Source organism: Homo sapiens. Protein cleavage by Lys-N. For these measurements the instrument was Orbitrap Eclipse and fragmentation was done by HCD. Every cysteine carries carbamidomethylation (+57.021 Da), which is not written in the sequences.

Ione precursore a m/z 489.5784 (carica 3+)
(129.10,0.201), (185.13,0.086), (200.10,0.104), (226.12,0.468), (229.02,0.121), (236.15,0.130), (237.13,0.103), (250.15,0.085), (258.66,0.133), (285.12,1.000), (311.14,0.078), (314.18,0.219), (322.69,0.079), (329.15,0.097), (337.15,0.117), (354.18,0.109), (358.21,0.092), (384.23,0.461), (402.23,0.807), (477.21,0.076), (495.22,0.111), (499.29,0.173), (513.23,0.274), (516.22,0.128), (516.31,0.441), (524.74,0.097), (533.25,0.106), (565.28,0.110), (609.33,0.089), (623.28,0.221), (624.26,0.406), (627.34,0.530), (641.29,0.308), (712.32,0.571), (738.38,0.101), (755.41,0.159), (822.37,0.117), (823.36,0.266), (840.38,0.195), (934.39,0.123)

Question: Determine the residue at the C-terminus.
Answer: Residue: glutamate (E).

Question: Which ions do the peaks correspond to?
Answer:
285.12,y2+ +HE
513.23,y4+ +EV
641.29,y5+ +Q
712.32,y6+ +A
840.38,y7+ +Q
533.25,y9++ +PQ
402.23,b4+
499.29,b5+ +P
250.15,b5++
627.34,b6+ +Q
314.18,b6++
755.41,b7+ +Q
495.22,y4-H2O+
623.28,y5-H2O+
624.26,y5-NH3+
822.37,y7-H2O+
823.36,y7-NH3+
524.74,y9-NH3++
609.33,b6-H2O+
738.38,b7-NH3+
200.10,internal-QA
226.12,internal-PQ
237.13,internal-VH
311.14,internal-AQE-H2O
329.15,internal-AQE
354.18,internal-PQQ

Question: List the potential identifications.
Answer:
1. KTATPQQAQEVHE	0.99

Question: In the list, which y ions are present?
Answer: y2, y4, y5, y6, y7 and y9.

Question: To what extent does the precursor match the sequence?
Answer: Computed m/z 489.5793, giving -1.9 ppm error.